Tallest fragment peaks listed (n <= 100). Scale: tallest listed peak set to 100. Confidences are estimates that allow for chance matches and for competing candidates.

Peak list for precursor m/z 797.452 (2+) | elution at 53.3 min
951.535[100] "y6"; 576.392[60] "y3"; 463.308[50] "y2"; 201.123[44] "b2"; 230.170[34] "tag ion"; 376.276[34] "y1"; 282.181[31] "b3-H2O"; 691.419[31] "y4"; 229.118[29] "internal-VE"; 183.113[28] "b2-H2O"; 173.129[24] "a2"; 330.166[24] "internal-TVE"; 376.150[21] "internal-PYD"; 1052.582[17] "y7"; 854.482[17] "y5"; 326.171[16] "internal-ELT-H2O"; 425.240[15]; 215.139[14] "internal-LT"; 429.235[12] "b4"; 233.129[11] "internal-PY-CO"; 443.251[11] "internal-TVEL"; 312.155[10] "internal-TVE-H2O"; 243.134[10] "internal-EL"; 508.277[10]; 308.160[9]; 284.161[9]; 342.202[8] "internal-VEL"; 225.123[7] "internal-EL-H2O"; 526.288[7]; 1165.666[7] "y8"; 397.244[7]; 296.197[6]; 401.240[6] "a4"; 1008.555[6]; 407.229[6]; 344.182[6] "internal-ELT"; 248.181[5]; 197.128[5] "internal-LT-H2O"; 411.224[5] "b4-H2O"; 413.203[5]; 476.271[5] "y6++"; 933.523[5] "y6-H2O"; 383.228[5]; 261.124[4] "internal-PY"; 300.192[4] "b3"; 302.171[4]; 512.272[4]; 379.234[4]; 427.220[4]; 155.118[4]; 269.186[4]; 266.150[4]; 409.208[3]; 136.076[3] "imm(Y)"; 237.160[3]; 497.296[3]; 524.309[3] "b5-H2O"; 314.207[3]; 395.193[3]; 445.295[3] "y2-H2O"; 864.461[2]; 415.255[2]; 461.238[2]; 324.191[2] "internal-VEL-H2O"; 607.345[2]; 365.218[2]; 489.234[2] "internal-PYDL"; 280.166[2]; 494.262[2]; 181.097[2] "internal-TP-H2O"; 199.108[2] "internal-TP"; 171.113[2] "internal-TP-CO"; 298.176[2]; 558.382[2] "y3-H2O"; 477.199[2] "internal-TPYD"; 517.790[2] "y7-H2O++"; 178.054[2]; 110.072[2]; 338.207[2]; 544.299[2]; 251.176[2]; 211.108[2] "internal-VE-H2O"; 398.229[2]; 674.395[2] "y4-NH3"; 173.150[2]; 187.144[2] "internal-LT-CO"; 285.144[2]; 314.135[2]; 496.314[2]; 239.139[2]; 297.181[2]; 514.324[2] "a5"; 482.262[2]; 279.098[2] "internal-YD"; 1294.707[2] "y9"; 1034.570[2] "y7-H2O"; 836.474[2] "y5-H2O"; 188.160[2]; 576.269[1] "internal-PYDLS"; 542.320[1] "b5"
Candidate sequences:
1. VTVELTPYDLSK[+229.1629] (confidence 99%)
Formula: C70[13C]4H121N14[15N]O23; Theoretical neutral mass: 1592.8864 Da; Precursor neutral mass: 1592.889 Da

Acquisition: Digestion protease: trypsin.